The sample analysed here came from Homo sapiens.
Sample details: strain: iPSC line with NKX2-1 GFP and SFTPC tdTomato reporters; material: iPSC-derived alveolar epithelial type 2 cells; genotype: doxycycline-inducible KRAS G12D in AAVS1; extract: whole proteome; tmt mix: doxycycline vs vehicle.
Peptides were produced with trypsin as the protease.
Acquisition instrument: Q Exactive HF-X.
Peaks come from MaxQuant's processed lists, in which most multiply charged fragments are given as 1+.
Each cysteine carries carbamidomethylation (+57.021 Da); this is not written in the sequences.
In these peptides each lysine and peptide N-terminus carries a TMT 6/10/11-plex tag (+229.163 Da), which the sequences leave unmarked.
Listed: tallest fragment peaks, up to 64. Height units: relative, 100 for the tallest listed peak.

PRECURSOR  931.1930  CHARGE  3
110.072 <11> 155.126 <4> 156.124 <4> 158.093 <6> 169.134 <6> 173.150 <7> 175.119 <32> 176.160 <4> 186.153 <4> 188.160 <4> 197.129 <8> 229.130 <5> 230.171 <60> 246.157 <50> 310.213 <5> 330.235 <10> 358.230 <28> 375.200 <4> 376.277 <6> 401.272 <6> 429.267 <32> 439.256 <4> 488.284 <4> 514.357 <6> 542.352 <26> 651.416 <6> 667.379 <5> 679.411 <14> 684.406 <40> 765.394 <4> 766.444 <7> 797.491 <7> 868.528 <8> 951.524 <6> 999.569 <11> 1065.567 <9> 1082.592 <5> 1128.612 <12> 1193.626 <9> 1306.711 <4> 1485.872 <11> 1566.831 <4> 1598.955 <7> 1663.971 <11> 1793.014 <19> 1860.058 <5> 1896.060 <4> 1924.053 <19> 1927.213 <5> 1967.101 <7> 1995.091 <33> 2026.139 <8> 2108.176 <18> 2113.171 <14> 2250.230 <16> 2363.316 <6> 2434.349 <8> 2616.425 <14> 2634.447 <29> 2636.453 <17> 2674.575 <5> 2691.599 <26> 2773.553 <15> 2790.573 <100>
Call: QALHSGQNQLKEMAIPVLEAR (very strong)
Modifications: only the fixed ones | Share of listed intensity explained: 70% | Backbone bonds with an ion: 18 of 20 | Organism: Homo sapiens | Precursor neutral mass: 2790.557 Da | Stretches of unproven order: G6-Q7, P16-V17
Ion assignments: {"110.072": "imm. H", "158.093": "y1-NH3", "169.134": "int. PV-CO", "175.119": "y1", "197.129": "int. PV", "229.130": "y2-NH3", "230.171": "whole tag", "246.157": "y2", "310.213": "int. IPV", "330.235": "a1", "358.230": "b1", "375.200": "y3", "401.272": "a2", "429.267": "b2", "439.256": "int. PVLE", "488.284": "y4", "514.357": "a3", "542.352": "b3", "651.416": "a4", "667.379": "y6-NH3", "679.411": "b4", "684.406": "y6", "766.444": "b5", "797.491": "y7", "868.528": "y8", "951.524": "b7", "999.569": "y9", "1065.567": "b8", "1128.612": "y10", "1193.626": "b9", "1306.711": "b10", "1485.872": "y11", "1598.955": "y12", "1663.971": "b11", "1793.014": "b12", "1896.060": "a13", "1924.053": "b13", "1967.101": "a14", "1995.091": "b14", "2026.139": "y16", "2108.176": "b15", "2113.171": "y17", "2250.230": "y18", "2363.316": "y19", "2434.349": "y20"}